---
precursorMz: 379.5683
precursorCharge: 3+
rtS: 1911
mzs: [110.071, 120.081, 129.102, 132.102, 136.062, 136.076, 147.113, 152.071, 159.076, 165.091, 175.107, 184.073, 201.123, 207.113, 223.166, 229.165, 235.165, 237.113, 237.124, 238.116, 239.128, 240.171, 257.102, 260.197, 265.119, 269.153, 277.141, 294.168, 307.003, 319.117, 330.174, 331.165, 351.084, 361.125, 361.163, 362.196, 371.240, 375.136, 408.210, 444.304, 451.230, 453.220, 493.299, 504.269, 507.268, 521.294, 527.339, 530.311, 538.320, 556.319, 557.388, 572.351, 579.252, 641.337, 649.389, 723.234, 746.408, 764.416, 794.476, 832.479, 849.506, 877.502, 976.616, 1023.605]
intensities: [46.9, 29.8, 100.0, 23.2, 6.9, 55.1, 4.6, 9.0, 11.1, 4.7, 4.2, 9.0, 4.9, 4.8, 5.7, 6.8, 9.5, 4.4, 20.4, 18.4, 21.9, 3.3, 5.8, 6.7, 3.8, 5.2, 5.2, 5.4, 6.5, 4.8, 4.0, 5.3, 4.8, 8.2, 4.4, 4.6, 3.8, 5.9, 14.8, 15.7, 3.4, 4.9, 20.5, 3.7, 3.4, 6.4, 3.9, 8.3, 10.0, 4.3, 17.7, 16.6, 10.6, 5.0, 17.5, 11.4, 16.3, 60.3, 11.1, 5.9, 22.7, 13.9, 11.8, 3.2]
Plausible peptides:
  HRNIKDLKL, 99%
Modifications: none; Precursor error: +0.4 ppm; Matched intensity: 32%; Bond coverage: 7 of 8; Taxon: Homo sapiens; Neutral mass: 1135.683 Da
Labelled peaks: {"y1": 132.102, "y2": 260.197, "b2": 294.168, "b3": 408.210, "b4": 521.294, "b5": 649.389, "b6": 764.416, "b7": 877.502, "b2-NH3": 277.141, "b4-NH3": 504.269, "b6-H2O": 746.408, "a4": 493.299, "a7": 849.506, "imm H": 110.071}

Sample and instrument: Sample source (organism): Homo sapiens. Sample conditions: material: lung tumor tissue; clinical group: non-small cell lung carcinoma; extract: MHC class I immunoprecipitation (W6/32), eluted peptides. The experiment did not involve protease digestion of the sample. MS instrument: orbitrap.